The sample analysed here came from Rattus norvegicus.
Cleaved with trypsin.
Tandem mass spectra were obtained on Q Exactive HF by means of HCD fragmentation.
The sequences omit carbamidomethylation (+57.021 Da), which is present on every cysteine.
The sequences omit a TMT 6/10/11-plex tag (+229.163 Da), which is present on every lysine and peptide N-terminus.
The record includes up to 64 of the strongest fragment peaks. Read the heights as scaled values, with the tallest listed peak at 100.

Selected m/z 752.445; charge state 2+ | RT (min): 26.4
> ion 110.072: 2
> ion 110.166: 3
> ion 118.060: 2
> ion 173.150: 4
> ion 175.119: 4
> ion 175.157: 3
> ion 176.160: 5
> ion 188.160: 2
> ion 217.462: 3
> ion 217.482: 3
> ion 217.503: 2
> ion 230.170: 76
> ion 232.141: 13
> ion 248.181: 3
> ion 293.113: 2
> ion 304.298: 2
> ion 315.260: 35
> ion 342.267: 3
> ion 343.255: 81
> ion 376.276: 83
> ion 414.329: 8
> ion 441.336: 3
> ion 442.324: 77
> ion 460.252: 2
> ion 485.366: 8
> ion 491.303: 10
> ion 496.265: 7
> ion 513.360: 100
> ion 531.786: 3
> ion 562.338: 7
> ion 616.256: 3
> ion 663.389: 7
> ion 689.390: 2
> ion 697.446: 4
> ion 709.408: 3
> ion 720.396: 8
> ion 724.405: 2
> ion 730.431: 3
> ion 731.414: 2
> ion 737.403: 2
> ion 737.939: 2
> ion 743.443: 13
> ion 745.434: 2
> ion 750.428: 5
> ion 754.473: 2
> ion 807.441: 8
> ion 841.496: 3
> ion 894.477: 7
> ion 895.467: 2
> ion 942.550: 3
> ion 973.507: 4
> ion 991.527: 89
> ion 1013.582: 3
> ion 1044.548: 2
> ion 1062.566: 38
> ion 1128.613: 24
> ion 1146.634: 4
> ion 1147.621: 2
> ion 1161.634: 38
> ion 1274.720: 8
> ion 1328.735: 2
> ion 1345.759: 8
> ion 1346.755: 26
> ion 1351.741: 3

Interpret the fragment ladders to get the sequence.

The 2+ precursor at m/z 752.445 corresponds to a neutral mass of 1502.875 Da.

y ladder, starting at 19.018 for water plus a proton, read from the C-terminus:
y1 376.276: +357.258 = K(+229.16)
y2 491.303: +115.027 = D
y3 562.338: +71.035 = A
y4 663.389: +101.051 = T
y6 807.441: +144.052 = a gap that fits G + S (order open)
y7 894.477: +87.036 = S
y8 991.527: +97.050 = P
y9 1062.566: +71.039 = A
y10 1161.634: +99.068 = V
The whole peptide (MH+) lies 342.25 above the last y ion, matching L/I with the terminal +229.16

b series, read from the N-terminus, starting from a proton (1.007):
b1 343.255: +342.248 = L/I with the terminal +229.16
b2 442.324: +99.069 = V
b3 513.360: +71.036 = A
b5 697.446: +184.086 = a gap that fits P + S (order open)
b6 754.473: +57.027 = G
b7 841.496: +87.023 = S
b8 942.550: +101.054 = T
b9 1013.582: +71.032 = A
b10 1128.613: +115.031 = D
Remainder from the last b ion to MH+ minus water: 357.26 = K(+229.16)

IVAPSGSTADK is the matched peptide, and its calculated mass is 1502.871 Da. The masses do not tell L from I, so that choice is not read from the ladders.

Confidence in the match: 99%
Fragment annotation:
b3: 513.360
y8: 991.527
y1: 376.276
b1: 343.255
b2: 442.324
intact tag: 230.170
y9: 1062.566
y10: 1161.634
a1: 315.260
b10: 1128.613
p-H2O 2+: 743.443
y2: 491.303
a2: 414.329
y6: 807.441
a3: 485.366
y3: 562.338
y7: 894.477
y8 2+: 496.265
y4: 663.389
b5: 697.446
y9 2+: 531.786
b7: 841.496
b9: 1013.582
b8: 942.550
b6: 754.473
y9-H2O: 1044.548